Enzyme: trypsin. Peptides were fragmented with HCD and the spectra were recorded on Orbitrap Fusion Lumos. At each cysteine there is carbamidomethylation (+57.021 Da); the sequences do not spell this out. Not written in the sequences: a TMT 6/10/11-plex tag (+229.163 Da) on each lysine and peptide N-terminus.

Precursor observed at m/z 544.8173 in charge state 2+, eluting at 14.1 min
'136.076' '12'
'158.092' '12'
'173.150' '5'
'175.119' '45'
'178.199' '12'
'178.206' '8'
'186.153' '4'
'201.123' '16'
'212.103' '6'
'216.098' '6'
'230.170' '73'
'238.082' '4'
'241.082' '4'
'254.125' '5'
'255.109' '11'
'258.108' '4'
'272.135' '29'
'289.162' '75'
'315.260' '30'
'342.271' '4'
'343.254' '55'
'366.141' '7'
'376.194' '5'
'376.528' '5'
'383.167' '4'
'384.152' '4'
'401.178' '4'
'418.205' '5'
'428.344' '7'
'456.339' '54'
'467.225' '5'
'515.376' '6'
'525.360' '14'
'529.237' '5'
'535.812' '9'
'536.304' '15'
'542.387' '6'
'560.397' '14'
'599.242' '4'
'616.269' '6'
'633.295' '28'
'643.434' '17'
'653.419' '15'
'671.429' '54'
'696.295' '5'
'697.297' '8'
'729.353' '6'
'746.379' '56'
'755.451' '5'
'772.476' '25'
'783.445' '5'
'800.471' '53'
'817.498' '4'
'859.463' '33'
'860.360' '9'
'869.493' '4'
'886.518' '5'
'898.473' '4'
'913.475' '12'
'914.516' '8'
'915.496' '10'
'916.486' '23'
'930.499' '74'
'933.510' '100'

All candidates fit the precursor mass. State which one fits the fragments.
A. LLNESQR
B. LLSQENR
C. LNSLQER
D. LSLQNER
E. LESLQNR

B, sequence LLSQENR.

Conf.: fairly high, 90%
Peak labels:
  158.092 y1-NH3
  175.119 y1
  201.123 internal-LS
  216.098 internal-SQ
  230.170 cleaved tag
  258.108 internal-QE
  272.135 y2-NH3
  289.162 y2
  315.260 a1
  343.254 b1
  401.178 y3-NH3
  418.205 y3
  428.344 a2
  456.339 b2
  515.376 a3
  525.360 b3-H2O
  529.237 y4-NH3
  535.812 prec-H2O++
  536.304 prec-NH3++
  616.269 y5-NH3
  633.295 y5
  643.434 a4
  653.419 b4-H2O
  671.429 b4
  729.353 y6-NH3
  746.379 y6
  772.476 a5
  783.445 b5-NH3
  800.471 b5
  886.518 a6
  914.516 b6